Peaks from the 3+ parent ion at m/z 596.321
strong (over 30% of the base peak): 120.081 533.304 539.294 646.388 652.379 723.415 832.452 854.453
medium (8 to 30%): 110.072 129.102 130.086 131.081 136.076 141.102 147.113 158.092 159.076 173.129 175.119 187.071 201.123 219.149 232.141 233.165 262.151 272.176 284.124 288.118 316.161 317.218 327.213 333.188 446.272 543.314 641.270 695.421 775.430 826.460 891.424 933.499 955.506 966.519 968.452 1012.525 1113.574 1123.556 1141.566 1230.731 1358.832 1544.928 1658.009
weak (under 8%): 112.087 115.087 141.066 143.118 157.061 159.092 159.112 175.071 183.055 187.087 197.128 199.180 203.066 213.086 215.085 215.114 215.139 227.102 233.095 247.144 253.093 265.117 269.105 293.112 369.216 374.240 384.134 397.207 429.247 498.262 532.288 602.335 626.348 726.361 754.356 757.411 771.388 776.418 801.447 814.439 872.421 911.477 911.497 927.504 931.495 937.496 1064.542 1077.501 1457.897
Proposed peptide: AVRPDLAMTGEISLTGR
Assignment confidence: 99%
Alternative assignments: none
Mods: none
Monoisotopic mass: 1785.9407 Da
Neutral mass: 1785.941 Da
Assignments: y1 (175.119), y2 (232.141), y3 (333.188), y4 (446.272), y5 (533.304), y6 (646.388), y7 (775.430), y8 (832.452), y9 (933.499), y10 (1064.542), b3 (327.213), b5 (539.294), b6 (652.379), b7 (723.415), b8 (854.453), b9 (955.506), b10 (1012.525), b11 (1141.566), y1-17 (158.092), y2-17 (215.114), y3-17 (316.161), y4-17 (429.247), y8-18 (814.439), b9-18 (937.496), b11-18 (1123.556), a2 (143.118), a7 (695.421), a8 (826.460), a9 (927.504), a11 (1113.574), int(TG-28) (131.081), int(TG-18) (141.066), int(TG) (159.076), int(IS-28) (173.129), int(GE) (187.071), int(LT-18) (197.128), int(IS) (201.123), int(PD) (213.086), int(MT-18) (215.085), int(LT) (215.139), int(MT) (233.095), int(TGE) (288.118), int(PDLA) (397.207), Imm-R-17 (112.087)

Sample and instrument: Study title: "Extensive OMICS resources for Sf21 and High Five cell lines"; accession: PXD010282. Species listed for the study: Spodoptera frugiperda and Trichoplusia ni. Conditions of this sample: strain: Sf21; material: cells; extract: tryptic peptides, high pH reversed-phase prefractionated; method: MaxQuant Andromeda peak list, HCD FTMS. Digestion protease: trypsin. These are deconvoluted peaks, so an ion of higher charge, the precursor included, can appear at its 1+ m/z.